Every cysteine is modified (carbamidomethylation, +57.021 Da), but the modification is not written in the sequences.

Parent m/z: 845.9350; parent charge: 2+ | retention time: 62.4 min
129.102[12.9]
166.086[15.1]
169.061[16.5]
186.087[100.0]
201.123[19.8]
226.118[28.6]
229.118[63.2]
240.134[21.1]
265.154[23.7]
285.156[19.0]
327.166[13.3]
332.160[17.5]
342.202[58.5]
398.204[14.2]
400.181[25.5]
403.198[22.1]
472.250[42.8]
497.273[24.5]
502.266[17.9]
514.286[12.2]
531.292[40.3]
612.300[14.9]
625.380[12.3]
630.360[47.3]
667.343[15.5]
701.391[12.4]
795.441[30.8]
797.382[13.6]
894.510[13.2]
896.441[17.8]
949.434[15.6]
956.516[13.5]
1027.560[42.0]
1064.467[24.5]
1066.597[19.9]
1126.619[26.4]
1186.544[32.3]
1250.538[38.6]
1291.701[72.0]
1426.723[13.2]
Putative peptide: ANVDPQTAVKPYAAVF [probable]
Modifications: none
Monoisotopic mass: 1689.8726 Da
Precursor error: -10.2 ppm
Bonds covered: 9 of 15
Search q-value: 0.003
Protein's organism: Sordaria macrospora
Termini: one end was not made by the enzyme
Order taken from the database: A1-N2, P5-Q6, T7-A8, P11-A14
Assigned peaks: [(166.086, "y1"), (169.061, "b2-NH3"), (186.087, "b2"), (265.154, "y2"), (285.156, "b3"), (327.166, "internal-PQT"), (332.160, "internal-PYA"), (398.204, "internal-PQTA"), (400.181, "b4"), (403.198, "internal-PYAA"), (497.273, "internal-PQTAV"), (502.266, "internal-PYAAV"), (667.343, "y6"), (795.441, "y7"), (797.382, "b8"), (894.510, "y8"), (896.441, "b9"), (1066.597, "y10"), (1291.701, "y12"), (1426.723, "b14")]

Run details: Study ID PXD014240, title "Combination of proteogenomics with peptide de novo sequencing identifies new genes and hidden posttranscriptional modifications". Species of origin: Sordaria macrospora. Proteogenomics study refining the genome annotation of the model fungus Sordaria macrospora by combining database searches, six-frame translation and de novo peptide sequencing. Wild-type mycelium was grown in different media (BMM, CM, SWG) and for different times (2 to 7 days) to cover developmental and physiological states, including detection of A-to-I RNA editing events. Recorded for this sample: strain: R19027 (wild type); genotype: wild type; genome: PRJNA391581; material: mycelium; time: 7 days; medium: BMM liquid medium; method: trypsin digestion, pH 8. Digestion protease: trypsin.